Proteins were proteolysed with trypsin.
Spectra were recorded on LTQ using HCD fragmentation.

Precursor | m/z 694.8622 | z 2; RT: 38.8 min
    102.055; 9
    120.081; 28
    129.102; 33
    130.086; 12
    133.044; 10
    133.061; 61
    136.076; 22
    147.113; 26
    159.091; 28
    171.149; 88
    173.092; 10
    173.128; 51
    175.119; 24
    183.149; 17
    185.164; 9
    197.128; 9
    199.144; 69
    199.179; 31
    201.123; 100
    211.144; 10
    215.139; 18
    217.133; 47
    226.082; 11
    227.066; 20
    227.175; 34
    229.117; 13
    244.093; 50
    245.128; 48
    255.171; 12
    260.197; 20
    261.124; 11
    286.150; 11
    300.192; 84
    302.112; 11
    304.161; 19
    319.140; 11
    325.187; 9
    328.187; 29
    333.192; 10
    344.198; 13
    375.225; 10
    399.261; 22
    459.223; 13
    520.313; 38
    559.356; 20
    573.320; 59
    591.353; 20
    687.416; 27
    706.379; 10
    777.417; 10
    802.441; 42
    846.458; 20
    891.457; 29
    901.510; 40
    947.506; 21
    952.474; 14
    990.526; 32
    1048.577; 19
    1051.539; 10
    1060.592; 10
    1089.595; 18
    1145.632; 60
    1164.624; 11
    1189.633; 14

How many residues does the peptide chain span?
12 residues long.

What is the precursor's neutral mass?
Multiplying (m/z − 1.00728) by 2 gives a neutral mass of 1387.710 Da.

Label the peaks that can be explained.
y1 +R (175.12), y5 (559.36), y6 +Q (687.42), y7 +D (802.44), y8 +V (901.51), y9 +F (1048.58), y10 +P (1145.63), y10(2+) (573.32), b2 +DQ (244.09), b2-H2O (226.08), b2-NH3 (227.07), int(PFV) (344.20), int(PFVD) (459.22), imm F (120.08)

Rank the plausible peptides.
DQPFVDQGLLTR
Match confidence: 99%
Likely also present: SLVVVNADAPYIK [z=2] - y1 (147.11), b2 (201.12), y2 (260.20), b3 (300.19), b4 (399.26), y4 (520.31), y5 (591.35), y6 (706.38), y7 (777.42), y8 (891.46), y9 (990.53), y10 (1089.60)